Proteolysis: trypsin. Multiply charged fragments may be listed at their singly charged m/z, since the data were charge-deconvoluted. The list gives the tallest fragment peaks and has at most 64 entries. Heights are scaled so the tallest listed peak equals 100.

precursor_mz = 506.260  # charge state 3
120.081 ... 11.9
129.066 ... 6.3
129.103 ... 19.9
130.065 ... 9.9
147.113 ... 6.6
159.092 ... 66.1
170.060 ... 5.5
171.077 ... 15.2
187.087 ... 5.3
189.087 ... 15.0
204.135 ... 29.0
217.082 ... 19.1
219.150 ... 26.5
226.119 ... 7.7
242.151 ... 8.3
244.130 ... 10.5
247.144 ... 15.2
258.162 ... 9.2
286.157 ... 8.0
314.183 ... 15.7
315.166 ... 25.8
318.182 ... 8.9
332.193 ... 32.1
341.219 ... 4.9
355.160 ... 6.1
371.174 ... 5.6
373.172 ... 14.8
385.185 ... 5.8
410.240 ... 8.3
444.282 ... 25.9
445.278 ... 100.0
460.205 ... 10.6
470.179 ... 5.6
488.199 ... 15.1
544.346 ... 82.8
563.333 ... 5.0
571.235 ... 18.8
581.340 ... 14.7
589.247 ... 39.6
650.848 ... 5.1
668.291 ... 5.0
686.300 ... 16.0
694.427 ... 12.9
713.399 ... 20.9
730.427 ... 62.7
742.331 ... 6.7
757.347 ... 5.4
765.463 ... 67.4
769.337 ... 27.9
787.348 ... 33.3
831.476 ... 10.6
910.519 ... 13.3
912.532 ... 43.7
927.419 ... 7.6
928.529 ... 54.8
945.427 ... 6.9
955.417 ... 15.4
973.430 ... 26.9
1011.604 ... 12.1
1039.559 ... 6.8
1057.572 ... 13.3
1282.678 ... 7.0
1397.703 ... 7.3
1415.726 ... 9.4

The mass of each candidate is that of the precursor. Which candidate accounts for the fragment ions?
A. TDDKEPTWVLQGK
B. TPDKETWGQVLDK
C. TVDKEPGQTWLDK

A; TDDKEPTWVLQGK. The number of matched b and y ions is 17 for A, 2 for B and 2 for C.

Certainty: 0.99
Ion assignments:
129.103 y1-H2O+
147.113 y1+
159.092 imm(W)
189.087 a2+
204.135 y2+
217.082 b2+
242.151 int(LQ)
244.130 int(DK)
258.162 int(WV-CO)
286.157 int(WV)
314.183 y3-H2O+
315.166 y3-NH3+
332.193 y3+
341.219 int(VLQ)
355.160 int(DKE-H2O)
373.172 int(DKE)
385.185 int(PTW)
445.278 y4+
460.205 b4+
488.199 int(DDKE)
544.346 y5+
571.235 b5-H2O+
589.247 b5+
650.848 y11++
668.291 b6-H2O+
686.300 b6+
713.399 y6-NH3+
730.427 y6+
769.337 b7-H2O+
787.348 b7+
831.476 y7+
910.519 y8-H2O+
928.529 y8+
945.427 a8+
955.417 b8-H2O+
973.430 b8+
1039.559 y9-H2O+
1057.572 y9+
1282.678 y11-H2O+
1397.703 y12-H2O+
1415.726 y12+